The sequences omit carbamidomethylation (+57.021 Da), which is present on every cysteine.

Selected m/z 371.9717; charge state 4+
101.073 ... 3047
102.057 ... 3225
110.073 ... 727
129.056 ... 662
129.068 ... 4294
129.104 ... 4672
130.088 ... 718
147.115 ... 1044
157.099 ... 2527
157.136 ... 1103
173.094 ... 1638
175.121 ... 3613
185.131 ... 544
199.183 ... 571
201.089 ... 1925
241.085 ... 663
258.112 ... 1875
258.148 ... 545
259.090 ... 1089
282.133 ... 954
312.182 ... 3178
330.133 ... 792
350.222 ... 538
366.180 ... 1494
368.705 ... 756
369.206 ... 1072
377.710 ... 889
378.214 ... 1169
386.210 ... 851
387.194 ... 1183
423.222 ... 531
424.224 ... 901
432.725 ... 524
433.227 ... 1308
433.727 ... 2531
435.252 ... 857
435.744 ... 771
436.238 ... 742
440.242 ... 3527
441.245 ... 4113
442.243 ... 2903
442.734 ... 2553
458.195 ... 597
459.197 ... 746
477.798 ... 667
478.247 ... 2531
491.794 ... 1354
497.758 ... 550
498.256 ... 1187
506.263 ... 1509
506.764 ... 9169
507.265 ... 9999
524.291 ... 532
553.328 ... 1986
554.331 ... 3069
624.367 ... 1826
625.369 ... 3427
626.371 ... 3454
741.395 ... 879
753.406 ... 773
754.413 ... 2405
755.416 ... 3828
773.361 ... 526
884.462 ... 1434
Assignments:
| m/z | ion |
|---|---|
| 102.057 | imm. E |
| 130.088 | y1-NH3 |
| 147.115 | y1 |
| 258.148 | b5++ |
| 377.710 | b7-H2O++ |
| 386.210 | y3-H2O |
| 387.194 | y3-NH3 |
| 435.252 | b8++ |
| 491.794 | b9++ |
| 498.256 | b5-NH3 |
| 754.413 | b7-H2O |
| 755.416 | b7-NH3 |
First choice: LKGDTTRPLVQEK
Match confidence: 90%
Elemental formula: C64H113N19O21
Calculated monoisotopic mass: 1483.8358 Da
Mass error: +14.7 ppm
Intensity explained: 15%
Bond coverage: 4 of 12
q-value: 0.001
Protein match: Shikimate kinase (aroK, A0AAW8R6F5)
Location: 110-122
Residues whose order the peaks leave open: L1-T5, T6-P8, V10-E12

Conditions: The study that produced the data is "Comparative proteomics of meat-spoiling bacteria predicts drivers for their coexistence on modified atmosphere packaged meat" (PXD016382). Digest: trypsin. MS2 spectra: HCD, acquired on Q Exactive HF-X.